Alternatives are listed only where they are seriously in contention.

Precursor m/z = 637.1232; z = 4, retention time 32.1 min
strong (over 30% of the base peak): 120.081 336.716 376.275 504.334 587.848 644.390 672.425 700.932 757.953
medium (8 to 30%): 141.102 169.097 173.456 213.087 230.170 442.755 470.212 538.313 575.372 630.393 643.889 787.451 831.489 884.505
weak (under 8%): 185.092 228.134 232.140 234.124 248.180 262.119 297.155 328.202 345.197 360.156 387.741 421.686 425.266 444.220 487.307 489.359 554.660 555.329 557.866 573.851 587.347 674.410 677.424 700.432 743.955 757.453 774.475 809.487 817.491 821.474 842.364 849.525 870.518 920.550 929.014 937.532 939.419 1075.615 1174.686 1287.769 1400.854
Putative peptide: [TMT6plex]-DK[TMT6plex]FPEVIINFPDPAQK[TMT6plex]
Posterior probability: 0.99
Alternative assignments: none found
Elemental formula: C111[13C]12H192N23[15N]3O31
Precursor error: +3.0 ppm
Matched intensity: 82%
Species: Homo sapiens
Ions assigned: {"120.081": "immonium F", "141.102": "int. PA-CO", "169.097": "int. PA", "185.092": "int. PD-CO", "213.087": "int. PD", "228.134": "int. IN", "230.170": "cleaved tag", "234.124": "int. NF-CO", "262.119": "int. NF", "297.155": "int. PAQ", "328.202": "y4-NH3(2+)", "336.716": "y4(2+)", "345.197": "b1", "360.156": "int. FPD", "376.275": "y1", "425.266": "b3(2+)", "442.755": "y6(2+)", "487.307": "y2-NH3", "504.334": "y2", "538.313": "b5(2+)", "575.372": "y3", "587.848": "b6(2+)", "644.390": "b7(2+)", "672.425": "y4", "700.932": "b8(2+)", "757.953": "b9(2+)", "787.451": "y5", "831.489": "b10(2+)", "849.525": "b3", "884.505": "y6", "929.014": "b12-NH3(2+)", "937.532": "b12(2+)", "1075.615": "b5", "1174.686": "b6", "1287.769": "b7", "1400.854": "b8"}

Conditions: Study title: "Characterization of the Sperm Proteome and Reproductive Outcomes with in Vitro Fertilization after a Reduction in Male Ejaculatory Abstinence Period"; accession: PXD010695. The sample material stems from Homo sapiens. The digest was prepared with trypsin. Spectra were acquired by HCD fragmentation; the instrument was Orbitrap Fusion.